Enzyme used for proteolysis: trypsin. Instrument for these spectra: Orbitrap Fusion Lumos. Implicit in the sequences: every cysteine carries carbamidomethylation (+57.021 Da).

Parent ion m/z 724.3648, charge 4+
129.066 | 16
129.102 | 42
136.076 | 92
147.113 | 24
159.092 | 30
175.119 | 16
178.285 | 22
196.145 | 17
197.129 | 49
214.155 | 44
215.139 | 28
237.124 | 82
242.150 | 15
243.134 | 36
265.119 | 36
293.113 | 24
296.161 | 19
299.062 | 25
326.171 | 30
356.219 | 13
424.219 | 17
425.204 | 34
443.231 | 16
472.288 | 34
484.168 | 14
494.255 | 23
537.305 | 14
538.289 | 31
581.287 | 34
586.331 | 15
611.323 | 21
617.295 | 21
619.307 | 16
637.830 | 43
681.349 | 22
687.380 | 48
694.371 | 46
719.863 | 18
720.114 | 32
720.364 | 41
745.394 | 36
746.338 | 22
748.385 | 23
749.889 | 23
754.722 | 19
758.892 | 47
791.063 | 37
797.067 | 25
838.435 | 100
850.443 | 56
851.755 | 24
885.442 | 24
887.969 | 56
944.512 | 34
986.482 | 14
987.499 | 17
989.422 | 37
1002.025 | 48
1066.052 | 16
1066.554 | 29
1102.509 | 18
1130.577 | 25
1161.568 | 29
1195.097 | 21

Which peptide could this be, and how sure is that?
- QLTYEEQDLVWKFRYYLTNQEK (almost certain, 99%)

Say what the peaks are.
129.102 y1-H2O, 136.076 immonium Y, 147.113 y1, 159.092 immonium W, 214.155 a2, 242.150 b2, 326.171 b3-NH3, 617.295 b5-H2O, 619.307 y5, 681.349 y10++, 719.863 precursor-H2O++++, 720.114 precursor-NH3++++, 720.364 precursor-NH3++++ 13C, 745.394 y11++, 746.338 b6-H2O, 797.067 y18+++, 838.435 y12++, 887.969 y13++, 944.512 y14++, 989.422 b8-H2O, 1002.025 y15++, 1066.052 y16++, 1066.554 y16++ 13C, 1102.509 b9-H2O, 1130.577 y17++, 1195.097 y18++

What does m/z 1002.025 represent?
The ion at m/z 1002.025 is y15++, corresponding to the last 15 residues (DLVWKFRYYLTNQEK), charge 2+.

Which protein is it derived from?
Phosphatidylinositol 3-kinase catalytic subunit type 3 (PIK3C3, Q8NEB9), residues 307 to 328.

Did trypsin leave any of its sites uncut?
2 missed: after K12 and R14.